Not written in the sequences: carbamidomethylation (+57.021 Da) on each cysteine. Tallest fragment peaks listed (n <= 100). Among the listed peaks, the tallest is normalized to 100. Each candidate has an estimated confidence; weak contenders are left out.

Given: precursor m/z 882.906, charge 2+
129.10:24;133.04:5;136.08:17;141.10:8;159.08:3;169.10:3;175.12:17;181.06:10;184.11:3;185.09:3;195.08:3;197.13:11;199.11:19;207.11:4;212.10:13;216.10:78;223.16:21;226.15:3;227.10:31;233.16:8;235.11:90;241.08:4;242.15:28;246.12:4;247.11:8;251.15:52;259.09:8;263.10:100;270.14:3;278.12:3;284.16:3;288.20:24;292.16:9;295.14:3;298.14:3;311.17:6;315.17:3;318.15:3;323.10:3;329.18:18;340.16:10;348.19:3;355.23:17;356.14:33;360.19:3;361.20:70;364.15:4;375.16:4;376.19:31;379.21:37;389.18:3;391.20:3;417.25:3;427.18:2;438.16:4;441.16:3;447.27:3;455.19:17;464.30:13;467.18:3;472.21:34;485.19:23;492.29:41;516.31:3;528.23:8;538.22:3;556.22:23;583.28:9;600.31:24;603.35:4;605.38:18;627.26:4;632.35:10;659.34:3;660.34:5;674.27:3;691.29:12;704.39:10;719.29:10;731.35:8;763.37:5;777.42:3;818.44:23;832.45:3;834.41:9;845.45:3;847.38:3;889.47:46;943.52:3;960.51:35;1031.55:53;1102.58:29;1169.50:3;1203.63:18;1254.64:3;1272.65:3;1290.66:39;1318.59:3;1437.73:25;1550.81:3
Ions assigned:
136.08: immonium Y
235.11: a2
263.10: b2
298.14: internal APE
340.16: internal PNQ
348.19: a3
356.14: internal PEE
364.15: internal EAY
375.16: y3
376.19: b3
427.18: internal APEE
455.19: y4-NH3
472.21: y4
485.19: internal PEEE
556.22: internal PEEEA
583.28: y5-NH3
600.31: y5
719.29: internal PEEEAY
763.37: y6
834.41: y7
1318.59: y11
Best match: DFIAPEEEAYKPNQN (near certain, 99%)
Modified residues: none
Share of listed intensity explained: 30%
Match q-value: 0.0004
Source protein: KRR1 small subunit processome component (KRR1, P25586)
Neutral mass: 1763.797 Da
Stretches of unproven order: D1-F2, P5-E8, N13-N15

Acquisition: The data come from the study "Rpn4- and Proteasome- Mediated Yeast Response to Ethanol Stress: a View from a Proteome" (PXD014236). The biological source of the sample is Saccharomyces cerevisiae. Peptides were generated by digestion with trypsin. Spectrometer: Q Exactive HF.